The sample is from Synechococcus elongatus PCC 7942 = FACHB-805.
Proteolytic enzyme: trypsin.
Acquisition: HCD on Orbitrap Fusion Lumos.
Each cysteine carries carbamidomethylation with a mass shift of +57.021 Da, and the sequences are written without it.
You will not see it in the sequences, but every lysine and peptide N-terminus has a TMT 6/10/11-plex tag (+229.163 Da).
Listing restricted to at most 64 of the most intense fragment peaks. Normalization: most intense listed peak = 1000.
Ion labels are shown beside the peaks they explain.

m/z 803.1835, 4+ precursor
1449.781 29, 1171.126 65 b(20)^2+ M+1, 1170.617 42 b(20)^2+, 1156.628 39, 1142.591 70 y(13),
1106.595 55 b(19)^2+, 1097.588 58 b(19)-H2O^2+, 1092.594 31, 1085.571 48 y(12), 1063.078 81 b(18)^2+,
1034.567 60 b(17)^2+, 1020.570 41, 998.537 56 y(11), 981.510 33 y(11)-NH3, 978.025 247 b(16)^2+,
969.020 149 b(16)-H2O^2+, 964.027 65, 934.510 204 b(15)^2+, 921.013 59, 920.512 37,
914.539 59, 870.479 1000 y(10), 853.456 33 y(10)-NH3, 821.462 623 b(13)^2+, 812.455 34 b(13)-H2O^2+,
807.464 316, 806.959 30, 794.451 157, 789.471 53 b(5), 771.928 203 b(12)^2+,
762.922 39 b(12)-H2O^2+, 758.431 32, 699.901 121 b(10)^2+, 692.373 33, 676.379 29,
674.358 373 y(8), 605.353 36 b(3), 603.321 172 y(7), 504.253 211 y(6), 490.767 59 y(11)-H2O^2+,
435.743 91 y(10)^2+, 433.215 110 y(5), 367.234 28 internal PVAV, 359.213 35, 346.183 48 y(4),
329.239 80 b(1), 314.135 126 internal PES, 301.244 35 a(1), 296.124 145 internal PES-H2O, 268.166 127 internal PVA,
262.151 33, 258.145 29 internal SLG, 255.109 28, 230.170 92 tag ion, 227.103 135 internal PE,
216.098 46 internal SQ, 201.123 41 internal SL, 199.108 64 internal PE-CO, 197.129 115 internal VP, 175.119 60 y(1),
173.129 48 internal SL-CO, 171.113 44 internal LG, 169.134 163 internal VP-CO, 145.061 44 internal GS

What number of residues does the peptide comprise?
Peptide length = 30 residues.

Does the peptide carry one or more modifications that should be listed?
The answer is no.

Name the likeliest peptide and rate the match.
VFEALIQRPDGSVPESLGSQPVAVASGGGR, probability 99%